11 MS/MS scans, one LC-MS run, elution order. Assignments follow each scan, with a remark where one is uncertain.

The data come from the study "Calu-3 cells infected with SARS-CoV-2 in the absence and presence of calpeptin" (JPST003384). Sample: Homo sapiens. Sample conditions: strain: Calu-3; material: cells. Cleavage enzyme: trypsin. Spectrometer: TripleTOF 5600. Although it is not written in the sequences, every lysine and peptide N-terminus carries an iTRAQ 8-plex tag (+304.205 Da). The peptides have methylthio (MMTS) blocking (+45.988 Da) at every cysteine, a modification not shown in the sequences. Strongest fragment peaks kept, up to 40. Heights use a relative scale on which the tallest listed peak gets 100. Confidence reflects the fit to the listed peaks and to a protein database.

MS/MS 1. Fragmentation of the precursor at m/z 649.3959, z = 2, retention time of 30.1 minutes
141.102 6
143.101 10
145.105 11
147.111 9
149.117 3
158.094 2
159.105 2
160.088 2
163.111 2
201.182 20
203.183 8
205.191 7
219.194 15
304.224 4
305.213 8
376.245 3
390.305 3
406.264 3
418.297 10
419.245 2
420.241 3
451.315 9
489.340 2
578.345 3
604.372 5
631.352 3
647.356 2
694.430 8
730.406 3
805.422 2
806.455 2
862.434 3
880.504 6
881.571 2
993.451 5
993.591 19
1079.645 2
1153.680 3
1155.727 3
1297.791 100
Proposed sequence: IADGSVK (prob. 0.90)
Marked peaks: intact tag = 305.213, a1 = 390.305, b1 = 418.297, y1 = 451.315, b2 = 489.340, b3 = 604.372, y4 = 694.430, b5-H2O = 730.406, y6 = 880.504, precursor = 1297.791

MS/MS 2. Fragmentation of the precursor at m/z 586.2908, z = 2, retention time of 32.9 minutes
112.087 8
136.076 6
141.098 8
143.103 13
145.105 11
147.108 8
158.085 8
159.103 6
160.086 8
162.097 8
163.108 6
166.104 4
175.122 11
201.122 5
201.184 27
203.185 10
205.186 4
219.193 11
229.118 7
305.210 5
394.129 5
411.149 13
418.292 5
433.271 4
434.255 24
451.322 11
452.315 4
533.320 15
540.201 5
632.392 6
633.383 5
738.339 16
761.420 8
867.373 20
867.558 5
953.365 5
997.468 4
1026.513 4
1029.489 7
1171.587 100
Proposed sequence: EVVESCR (prob. 0.98)
Marked peaks: imm. R-NH3 = 112.087, y1 = 175.122, y3-NH3 = 394.129, y3 = 411.149, b1 = 434.255, b2 = 533.320, y4 = 540.201, b3 = 632.392, y6 = 738.339, b4 = 761.420, b6 = 997.468

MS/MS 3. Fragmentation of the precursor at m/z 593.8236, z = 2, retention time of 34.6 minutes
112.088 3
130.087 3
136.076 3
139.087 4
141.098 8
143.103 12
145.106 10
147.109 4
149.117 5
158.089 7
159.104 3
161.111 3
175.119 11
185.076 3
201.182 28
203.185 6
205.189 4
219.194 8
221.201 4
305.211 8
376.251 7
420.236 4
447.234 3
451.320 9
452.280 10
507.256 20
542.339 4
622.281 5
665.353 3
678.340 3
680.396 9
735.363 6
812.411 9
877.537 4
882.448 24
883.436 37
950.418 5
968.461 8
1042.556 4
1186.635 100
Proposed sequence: FLDSTGSR (prob. 0.90)
Marked peaks: imm. R-NH3 = 112.088, y1 = 175.119, intact tag = 305.211, b1 = 452.280, y5 = 507.256, y6 = 622.281, b3 = 680.396, y7 = 735.363, precursor = 1186.635

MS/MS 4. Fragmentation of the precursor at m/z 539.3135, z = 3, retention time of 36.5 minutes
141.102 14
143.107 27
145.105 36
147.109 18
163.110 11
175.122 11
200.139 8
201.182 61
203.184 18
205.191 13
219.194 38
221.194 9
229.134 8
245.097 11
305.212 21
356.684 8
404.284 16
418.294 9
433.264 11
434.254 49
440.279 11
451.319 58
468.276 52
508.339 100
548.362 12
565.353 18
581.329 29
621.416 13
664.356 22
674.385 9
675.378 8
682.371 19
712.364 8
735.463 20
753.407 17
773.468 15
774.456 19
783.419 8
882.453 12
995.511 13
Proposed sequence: EFTAQNLGK (prob. 0.99)
Marked peaks: intact tag = 305.212, b1 = 434.254, y1 = 451.319, y2 = 508.339, b2 = 581.329, y3 = 621.416, b3-H2O = 664.356, b3 = 682.371, y4 = 735.463, b4 = 753.407, b6 = 995.511

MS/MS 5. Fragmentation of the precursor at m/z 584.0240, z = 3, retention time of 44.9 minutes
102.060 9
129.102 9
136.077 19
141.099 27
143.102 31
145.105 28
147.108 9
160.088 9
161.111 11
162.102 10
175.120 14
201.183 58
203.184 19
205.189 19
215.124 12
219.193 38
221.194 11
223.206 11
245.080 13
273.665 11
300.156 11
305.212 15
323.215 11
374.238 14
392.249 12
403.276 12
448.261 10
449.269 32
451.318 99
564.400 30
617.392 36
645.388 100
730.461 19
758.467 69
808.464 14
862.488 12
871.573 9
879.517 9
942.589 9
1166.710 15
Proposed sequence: SGPVILADEIK (prob. 0.99)
Marked peaks: int. LAD = 300.156, intact tag = 305.212, b1 = 392.249, b2 = 449.269, y1 = 451.318, y2 = 564.400, a4 = 617.392, b4 = 645.388, b5 = 758.467, y4 = 808.464, y5-NH3 = 862.488, y5 = 879.517, b7 = 942.589

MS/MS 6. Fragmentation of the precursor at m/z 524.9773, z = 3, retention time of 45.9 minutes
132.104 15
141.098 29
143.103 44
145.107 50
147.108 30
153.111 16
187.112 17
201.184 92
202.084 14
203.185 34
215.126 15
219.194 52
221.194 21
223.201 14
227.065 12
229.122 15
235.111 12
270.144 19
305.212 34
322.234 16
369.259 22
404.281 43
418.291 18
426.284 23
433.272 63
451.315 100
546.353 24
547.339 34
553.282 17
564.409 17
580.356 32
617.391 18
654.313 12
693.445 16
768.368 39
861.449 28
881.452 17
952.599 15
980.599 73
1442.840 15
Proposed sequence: KNELFSNL (prob. 0.80); or QLAEDFLK with an M+1 precursor (prob. 0.05)
The evidence is split between these peptides.
Marked peaks under the best match: y1 = 132.104, y2-NH3 = 229.122, intact tag = 305.212, b1++ = 369.259, b2++ = 426.284, b4++ = 547.339, a3 = 952.599, b3 = 980.599

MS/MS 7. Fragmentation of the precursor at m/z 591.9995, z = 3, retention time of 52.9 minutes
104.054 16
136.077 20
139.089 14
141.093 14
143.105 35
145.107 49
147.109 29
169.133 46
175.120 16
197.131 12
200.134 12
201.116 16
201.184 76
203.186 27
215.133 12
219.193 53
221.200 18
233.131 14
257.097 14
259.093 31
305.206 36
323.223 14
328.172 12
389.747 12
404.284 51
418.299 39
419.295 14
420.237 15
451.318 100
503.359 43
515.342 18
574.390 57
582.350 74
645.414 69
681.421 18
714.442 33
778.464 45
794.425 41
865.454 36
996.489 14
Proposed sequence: VVAACAMPVMK (prob. 0.90)
Marked peaks: imm. M = 104.054, int. MPV = 328.172, y4++ = 389.747, b1 = 404.284, y1 = 451.318, b2 = 503.359, b3 = 574.390, y2 = 582.350, b4 = 645.414, y3 = 681.421, b5 = 794.425, b6 = 865.454, b7 = 996.489

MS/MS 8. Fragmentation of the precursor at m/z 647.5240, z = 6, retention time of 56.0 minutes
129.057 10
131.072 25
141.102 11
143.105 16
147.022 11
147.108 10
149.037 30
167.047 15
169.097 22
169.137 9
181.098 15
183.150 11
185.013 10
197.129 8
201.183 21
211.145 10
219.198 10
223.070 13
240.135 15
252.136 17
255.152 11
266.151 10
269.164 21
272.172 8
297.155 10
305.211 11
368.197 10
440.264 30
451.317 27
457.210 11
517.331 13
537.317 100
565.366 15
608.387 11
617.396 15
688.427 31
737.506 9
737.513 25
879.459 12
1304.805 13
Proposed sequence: KPAAGLSAAPVPTAPAAGAPLMDFGNDFVPPAPR (prob. 0.60)
Marked peaks: int. PA-CO = 141.102, int. PA = 169.097, int. PL-CO = 183.150, int. PV = 197.129, int. PL = 211.145, int. PAA = 240.135, int. PPA = 266.151, y5++ = 269.164, y2 = 272.172, int. PAAG = 297.155, intact tag = 305.211, y4 = 440.264, int. PLMD = 457.210, b5++ = 517.331, y5 = 537.317, b6-NH3++ = 565.366, b7-H2O++ = 608.387, b7++ = 617.396, b9++ = 688.427, b1 = 737.513, b8 = 1304.805

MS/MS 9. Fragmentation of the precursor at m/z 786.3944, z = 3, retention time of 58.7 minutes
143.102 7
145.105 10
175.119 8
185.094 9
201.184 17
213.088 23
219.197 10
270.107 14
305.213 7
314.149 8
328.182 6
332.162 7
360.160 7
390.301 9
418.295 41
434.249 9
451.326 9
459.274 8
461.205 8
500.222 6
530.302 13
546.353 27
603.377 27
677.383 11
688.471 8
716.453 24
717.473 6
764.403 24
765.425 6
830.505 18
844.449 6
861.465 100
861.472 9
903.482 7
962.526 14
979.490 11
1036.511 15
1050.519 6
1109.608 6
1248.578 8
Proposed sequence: LQGINCGPDFTPSFANLGR (prob. 0.99)
Marked peaks: y1 = 175.119, int. PD = 213.088, int. GPD = 270.107, intact tag = 305.213, int. PSF-H2O = 314.149, int. PSF = 332.162, a1 = 390.301, b1 = 418.295, y4 = 459.274, int. PDFT = 461.205, y5 = 530.302, b2 = 546.353, b3 = 603.377, y6 = 677.383, b4 = 716.453, y7 = 764.403, b5 = 830.505, y8 = 861.465, b6 = 979.490, b7 = 1036.511, b9 = 1248.578

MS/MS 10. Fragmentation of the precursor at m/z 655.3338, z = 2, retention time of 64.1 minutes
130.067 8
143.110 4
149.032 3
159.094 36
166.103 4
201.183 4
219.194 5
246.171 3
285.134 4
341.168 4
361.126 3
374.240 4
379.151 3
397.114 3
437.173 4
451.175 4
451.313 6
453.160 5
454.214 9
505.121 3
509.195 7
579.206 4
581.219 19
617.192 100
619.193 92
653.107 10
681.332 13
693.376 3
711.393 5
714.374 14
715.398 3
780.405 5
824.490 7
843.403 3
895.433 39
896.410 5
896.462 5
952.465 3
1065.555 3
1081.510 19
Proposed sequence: CLNVDWIP (prob. 0.98)
Marked peaks: imm. W = 159.094, b1 = 454.214, b3 = 681.332, b4 = 780.405, b5 = 895.433, b6 = 1081.510

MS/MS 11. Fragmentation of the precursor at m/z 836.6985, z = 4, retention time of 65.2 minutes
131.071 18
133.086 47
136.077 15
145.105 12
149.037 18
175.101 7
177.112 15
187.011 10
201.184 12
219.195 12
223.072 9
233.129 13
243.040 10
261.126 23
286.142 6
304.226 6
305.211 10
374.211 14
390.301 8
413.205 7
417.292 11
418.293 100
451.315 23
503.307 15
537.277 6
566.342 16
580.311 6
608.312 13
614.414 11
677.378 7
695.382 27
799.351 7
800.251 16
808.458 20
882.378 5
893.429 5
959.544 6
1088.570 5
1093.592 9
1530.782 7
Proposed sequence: IPVTDEEQTNVPYIYAIGDILEDK (prob. 0.90)
Marked peaks: imm. Y = 136.077, intact tag = 305.211, a1 = 390.301, b1 = 418.293, y1 = 451.315, y2 = 566.342, b3 = 614.414, y3-H2O = 677.378, y3 = 695.382, y4 = 808.458, b7 = 1088.570, y7 = 1093.592, b11 = 1530.782